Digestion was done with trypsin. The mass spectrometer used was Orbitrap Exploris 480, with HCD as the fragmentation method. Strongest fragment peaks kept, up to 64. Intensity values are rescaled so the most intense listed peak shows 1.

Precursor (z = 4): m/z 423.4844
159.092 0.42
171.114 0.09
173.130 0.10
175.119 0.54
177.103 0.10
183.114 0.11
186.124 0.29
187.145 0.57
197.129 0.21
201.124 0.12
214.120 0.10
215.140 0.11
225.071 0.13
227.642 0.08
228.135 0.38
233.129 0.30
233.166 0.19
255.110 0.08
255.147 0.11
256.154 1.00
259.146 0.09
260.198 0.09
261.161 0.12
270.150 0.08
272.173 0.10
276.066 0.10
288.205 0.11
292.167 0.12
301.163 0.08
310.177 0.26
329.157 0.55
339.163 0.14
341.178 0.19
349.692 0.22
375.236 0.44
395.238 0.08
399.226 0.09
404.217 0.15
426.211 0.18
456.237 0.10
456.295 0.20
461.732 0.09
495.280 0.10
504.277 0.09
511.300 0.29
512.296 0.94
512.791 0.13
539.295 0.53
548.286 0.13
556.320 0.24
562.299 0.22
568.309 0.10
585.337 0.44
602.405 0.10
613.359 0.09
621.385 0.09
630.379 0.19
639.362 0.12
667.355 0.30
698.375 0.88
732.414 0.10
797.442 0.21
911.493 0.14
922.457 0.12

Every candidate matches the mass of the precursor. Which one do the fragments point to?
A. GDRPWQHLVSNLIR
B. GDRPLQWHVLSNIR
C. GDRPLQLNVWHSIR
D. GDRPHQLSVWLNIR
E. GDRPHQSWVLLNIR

C

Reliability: 0.99
Peak assignments:
175.119 → y1 +R
288.205 → y2 +I
375.236 → y3 +S
512.296 → y4 +H
698.375 → y5 +W
349.692 → y5 2+
797.442 → y6 +V
399.226 → y6 2+
911.493 → y7 +N
512.791 → y8 2+ +L
329.157 → b3 +GDR
426.211 → b4 +P
539.295 → b5 +L
270.150 → b5 2+
667.355 → b6 +Q
341.178 → y5-NH3 2+
504.277 → y8-NH3 2+
568.309 → y9-NH3 2+
301.163 → a3
511.300 → a5
639.362 → a6
173.130 → internal-SI-CO
183.114 → internal-SI-H2O
186.124 → internal-NV-CO
201.124 → internal-SI
214.120 → internal-NV
228.135 → internal-LN
159.092 → Imm-W